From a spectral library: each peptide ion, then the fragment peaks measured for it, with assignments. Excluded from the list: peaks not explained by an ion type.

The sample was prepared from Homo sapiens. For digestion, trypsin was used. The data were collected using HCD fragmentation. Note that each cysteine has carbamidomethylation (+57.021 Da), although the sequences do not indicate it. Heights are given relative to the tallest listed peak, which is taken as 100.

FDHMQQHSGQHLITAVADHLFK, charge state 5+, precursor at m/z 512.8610
- 110.073 | 100.0 (imm(H))
- 120.082 | 55.2 (imm(F))
- 129.103 | 20.2 (y1-H2O)
- 145.098 | 15.3 (TA-CO internal)
- 147.114 | 21.9 (y1)
- 173.094 | 21.8 (TA internal)
- 294.184 | 16.9 (y2)
- 407.269 | 15.2 (y3)
- 445.192 | 24.8 (b11^3)
- 482.887 | 14.9 (b12^3)
- 501.278 | 20.5 (y9^2)
- 544.328 | 21.8 (y4)
- 598.756 | 28.4 (b10^2)
- 667.283 | 49.3 (b11^2)
- 723.827 | 15.4 (b12^2)
- 730.394 | 56.4 (y6)
- 829.463 | 33.2 (y7)
- 900.501 | 24.4 (y8)
- 1001.550 | 23.4 (y9)
Assignment confidence: 0.99